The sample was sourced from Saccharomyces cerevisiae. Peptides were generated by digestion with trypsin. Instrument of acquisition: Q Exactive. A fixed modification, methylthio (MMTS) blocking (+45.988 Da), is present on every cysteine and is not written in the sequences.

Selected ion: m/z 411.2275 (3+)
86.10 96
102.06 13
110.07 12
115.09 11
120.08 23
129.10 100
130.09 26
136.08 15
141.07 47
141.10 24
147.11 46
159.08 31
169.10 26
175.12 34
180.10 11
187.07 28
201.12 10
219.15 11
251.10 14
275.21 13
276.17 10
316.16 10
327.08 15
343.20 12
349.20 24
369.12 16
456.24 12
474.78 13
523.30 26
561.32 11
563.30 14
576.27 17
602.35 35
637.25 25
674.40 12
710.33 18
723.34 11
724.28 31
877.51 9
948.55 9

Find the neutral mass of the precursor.
The value is 1230.661 Da, the product of (m/z − 1.00728) and 3.

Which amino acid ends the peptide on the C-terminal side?
Lysine, symbol K.

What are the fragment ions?
129.10: y1-H2O+
147.11: y1+
602.35: y5+
159.08: a2+
187.07: b2+
130.09: y1-NH3+
523.30: y9++
349.20: y9+++
120.08: imm(F)
102.06: imm(E)
474.78: y8++
275.21: y2+
456.24: internal-KPTE
316.16: internal-PAF
877.51: y7+
948.55: y8+

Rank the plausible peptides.
ADPAFKPTEKK (confidence 0.99)